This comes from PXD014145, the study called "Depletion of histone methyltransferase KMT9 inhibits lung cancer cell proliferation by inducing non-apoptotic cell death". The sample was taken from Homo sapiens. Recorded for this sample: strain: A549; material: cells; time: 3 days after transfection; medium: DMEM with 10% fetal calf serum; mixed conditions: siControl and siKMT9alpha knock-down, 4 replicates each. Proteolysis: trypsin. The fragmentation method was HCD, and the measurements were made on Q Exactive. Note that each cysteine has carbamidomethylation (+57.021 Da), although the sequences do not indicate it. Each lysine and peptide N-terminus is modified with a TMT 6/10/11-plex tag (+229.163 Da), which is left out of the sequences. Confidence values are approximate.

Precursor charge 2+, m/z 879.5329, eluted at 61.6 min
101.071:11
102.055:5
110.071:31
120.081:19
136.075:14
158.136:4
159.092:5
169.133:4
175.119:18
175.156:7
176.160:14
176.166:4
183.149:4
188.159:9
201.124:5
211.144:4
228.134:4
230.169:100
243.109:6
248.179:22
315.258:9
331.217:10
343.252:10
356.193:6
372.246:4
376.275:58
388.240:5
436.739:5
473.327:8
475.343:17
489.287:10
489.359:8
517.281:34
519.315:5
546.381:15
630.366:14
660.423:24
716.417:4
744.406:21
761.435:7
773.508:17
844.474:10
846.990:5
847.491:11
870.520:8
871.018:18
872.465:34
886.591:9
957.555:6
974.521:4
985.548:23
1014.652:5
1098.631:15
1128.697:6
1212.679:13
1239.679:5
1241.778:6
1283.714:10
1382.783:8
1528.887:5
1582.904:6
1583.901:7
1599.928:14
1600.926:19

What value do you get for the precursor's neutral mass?
First m/z − 1.00728, then × 2: 1757.051 Da.

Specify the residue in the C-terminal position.
Lysine, K.

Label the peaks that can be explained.
| m/z | ion |
|---|---|
| 376.275 | y1 |
| 475.343 | y2 |
| 546.381 | y3 |
| 660.423 | y4 |
| 773.508 | y5 |
| 886.591 | y6 |
| 1014.652 | y7 |
| 1128.697 | y8 |
| 1241.778 | y9 |
| 331.217 | b1 |
| 388.240 | b2 |
| 517.281 | b3 |
| 630.366 | b4 |
| 744.406 | b5 |
| 872.465 | b6 |
| 985.548 | b7 |
| 1098.631 | b8 |
| 1212.679 | b9 |
| 1283.714 | b10 |
| 1382.783 | b11 |
| 489.287 | a3 |
| 716.417 | a5 |
| 844.474 | a6 |
| 957.555 | a7 |
| 870.520 | p-18^2 |
| 871.018 | p-17^2 |
| 228.134 | int LN |
| 243.109 | int NQ |
| 356.193 | int LNQ |
| 101.071 | Q immonium |
| 102.055 | E immonium |
| 230.169 | cleaved tag |

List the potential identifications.
TGELNQLLNAVK [firm]

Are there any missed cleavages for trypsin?
Zero missed sites.

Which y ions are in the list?
y1, y2, y3, y4, y5, y6, y7, y8 and y9.